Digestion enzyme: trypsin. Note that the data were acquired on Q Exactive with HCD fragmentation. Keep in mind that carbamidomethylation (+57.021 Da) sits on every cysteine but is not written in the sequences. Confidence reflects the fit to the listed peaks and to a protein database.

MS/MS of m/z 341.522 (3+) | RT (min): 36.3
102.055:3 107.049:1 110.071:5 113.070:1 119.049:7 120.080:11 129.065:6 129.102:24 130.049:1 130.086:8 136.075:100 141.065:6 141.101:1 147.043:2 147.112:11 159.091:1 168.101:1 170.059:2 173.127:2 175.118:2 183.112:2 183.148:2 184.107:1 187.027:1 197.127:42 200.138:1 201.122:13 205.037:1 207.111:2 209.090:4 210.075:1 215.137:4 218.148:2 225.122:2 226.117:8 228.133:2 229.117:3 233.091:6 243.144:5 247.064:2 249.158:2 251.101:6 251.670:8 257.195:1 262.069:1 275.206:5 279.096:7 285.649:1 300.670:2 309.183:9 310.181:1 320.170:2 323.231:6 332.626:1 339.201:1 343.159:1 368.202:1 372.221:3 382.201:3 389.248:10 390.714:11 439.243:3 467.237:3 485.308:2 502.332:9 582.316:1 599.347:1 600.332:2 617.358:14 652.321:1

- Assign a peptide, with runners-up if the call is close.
  1. ELYDLNKK | 99%

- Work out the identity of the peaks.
  a1 = 102.055, y1-18 = 129.102, y1-17 = 130.086, immonium Y = 136.075, y1 = 147.112, internal-LN-28 = 200.138, internal-DL-28 = 201.122, a2 = 215.137, b2-18 = 225.122, internal-LN = 228.133, internal-DL = 229.117, internal-NK = 243.144, internal-YD-28 = 251.101, y4^2 = 251.670, y2-18 = 257.195, y2 = 275.206, internal-YD = 279.096, y5-17^2 = 300.670, y5^2 = 309.183, internal-DLN = 343.159, y3-17 = 372.221, y6-17^2 = 382.201, y3 = 389.248, y6^2 = 390.714, y4-17 = 485.308, y4 = 502.332, y5-18 = 599.347, y5-17 = 600.332, y5 = 617.358

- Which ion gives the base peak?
  The m/z 136.075 peak is immonium Y, meaning the immonium ion of tyrosine.

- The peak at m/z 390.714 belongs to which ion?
  At m/z 390.714: y6^2, corresponding to the last 6 residues (YDLNKK), charge 2+.

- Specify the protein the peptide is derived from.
  Vacuolar proton pump subunit B (DASC09_032800, A0AAV5QN39, Saccharomycopsis crataegensis), residues 9 to 16.

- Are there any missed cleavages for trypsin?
  Total missed: 1 (after K7).